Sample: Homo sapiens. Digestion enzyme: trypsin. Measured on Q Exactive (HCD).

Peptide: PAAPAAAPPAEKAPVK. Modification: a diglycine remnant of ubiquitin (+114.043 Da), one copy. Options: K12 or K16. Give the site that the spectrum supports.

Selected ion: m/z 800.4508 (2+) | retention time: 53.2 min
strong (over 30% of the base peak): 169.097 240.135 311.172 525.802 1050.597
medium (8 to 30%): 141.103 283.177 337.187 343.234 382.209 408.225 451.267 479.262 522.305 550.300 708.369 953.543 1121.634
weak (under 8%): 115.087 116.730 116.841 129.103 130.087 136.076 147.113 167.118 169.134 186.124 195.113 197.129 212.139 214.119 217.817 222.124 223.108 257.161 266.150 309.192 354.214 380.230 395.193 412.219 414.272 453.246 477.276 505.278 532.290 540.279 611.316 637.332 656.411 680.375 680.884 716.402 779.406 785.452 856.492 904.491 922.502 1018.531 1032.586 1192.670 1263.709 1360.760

K12 fits y1 at 147.113, y3 at 343.234 and y4 at 414.272; the alternative, K16, fails to. The site is K12, that is, PAAPAAAPPAEK[GG]APVK.

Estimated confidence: 0.99
Ion assignments:
mz,ion
129.103,y1-H2O
130.087,y1-NH3
141.103,a2
147.113,y1
167.118,int. PP-CO
169.097,b2
169.134,int. PV-CO
195.113,int. PP
197.129,int. PV
212.139,a3
214.119,int. AAA
222.124,b3-H2O
240.135,b3
266.150,int. APP
309.192,a4
311.172,int. AAPA
337.187,b4
343.234,y3
380.230,a5
395.193,int. PPAE
408.225,b5
414.272,y4
451.267,a6
477.276,y8^2+
479.262,b6
505.278,int. PAAAPP
522.305,a7
525.802,y9^2+
532.290,b7-H2O
540.279,int. PAEK[GG]
550.300,b7
611.316,int. PAEK[GG]A
637.332,int. PPAEK[GG]
656.411,y5
680.884,y13^2+
708.369,int. PPAEK[GG]A
716.402,y14^2+
785.452,y6
856.492,y7
953.543,y8
1032.586,y9-H2O
1050.597,y9
1121.634,y10
1192.670,y11
1263.709,y12
1360.760,y13